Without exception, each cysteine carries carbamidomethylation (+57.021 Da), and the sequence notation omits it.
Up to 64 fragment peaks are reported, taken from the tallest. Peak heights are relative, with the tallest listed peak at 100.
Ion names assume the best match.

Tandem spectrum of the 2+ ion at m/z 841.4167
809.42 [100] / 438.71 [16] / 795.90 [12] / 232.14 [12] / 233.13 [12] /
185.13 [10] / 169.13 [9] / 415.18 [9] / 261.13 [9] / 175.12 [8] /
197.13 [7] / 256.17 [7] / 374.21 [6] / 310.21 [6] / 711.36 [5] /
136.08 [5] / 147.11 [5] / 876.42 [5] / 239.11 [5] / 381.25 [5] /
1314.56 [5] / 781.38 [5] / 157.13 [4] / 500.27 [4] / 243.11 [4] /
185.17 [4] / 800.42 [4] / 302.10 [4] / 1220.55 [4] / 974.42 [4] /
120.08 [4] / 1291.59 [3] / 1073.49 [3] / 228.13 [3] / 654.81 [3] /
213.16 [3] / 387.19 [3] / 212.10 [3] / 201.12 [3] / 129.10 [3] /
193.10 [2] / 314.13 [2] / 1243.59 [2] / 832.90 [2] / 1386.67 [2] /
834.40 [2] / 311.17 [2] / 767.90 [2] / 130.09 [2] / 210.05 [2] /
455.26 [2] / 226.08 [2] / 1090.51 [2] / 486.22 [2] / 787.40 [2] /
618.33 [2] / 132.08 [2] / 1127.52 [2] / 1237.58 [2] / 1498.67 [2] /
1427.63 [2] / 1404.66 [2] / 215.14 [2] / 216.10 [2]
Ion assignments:
- parent-CH4SO^2+, 809.42
- y7^2+, 438.71
- y2, 232.14
- a2, 233.13
- b2, 261.13
- y1, 175.12
- b2-CH4SO, 197.13
- b3, 374.21
- b3-CH4SO, 310.21
- y12^2+, 711.36
- y7, 876.42
- b4-CH4SO, 381.25
- y10-NH3, 1220.55
- y8-NH3, 974.42
- immonium F, 120.08
- y11-NH3, 1291.59
- y9-NH3, 1073.49
- parent-NH3^2+, 832.90
- y13^2+, 767.90
- y9, 1090.51
- y5, 618.33
- y10, 1237.58
Potential peptides:
#1 M(ox)ILAFVDEETREGR [high]
Monoisotopic mass: 1680.8141 Da; Precursor error: +2.8 ppm; Matched intensity: 58%; From protein: Calsequestrin (csq-1, Q20203); Location: 279-292; Organism: Caenorhabditis elegans; Order taken from the database: V6-D7, T10-E12

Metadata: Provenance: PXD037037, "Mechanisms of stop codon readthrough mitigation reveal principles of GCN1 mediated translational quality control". The study covers Caenorhabditis elegans and Homo sapiens. Proteolysis: trypsin. MS instrument: Q Exactive HF | fragmentation: HCD.